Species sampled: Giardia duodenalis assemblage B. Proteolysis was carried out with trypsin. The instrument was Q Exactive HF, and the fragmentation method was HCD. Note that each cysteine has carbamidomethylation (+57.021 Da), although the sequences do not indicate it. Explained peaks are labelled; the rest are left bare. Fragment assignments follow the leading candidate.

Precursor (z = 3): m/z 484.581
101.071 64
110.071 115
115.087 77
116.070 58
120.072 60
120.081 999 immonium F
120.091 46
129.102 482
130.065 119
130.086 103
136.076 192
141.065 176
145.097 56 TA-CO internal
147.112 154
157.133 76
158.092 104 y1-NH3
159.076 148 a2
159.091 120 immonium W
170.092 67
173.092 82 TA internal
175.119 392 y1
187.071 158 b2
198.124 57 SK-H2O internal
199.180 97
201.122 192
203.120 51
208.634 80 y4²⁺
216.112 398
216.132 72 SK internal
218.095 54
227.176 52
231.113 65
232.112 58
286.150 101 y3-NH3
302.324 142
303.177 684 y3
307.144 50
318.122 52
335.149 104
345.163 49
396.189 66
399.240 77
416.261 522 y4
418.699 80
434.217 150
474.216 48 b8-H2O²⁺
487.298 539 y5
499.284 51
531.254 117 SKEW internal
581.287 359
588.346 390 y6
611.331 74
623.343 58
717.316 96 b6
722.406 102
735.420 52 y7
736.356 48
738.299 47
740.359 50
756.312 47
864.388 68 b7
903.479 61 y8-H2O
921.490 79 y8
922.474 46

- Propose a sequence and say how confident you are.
  ADSKEWFTAIGAR (99%)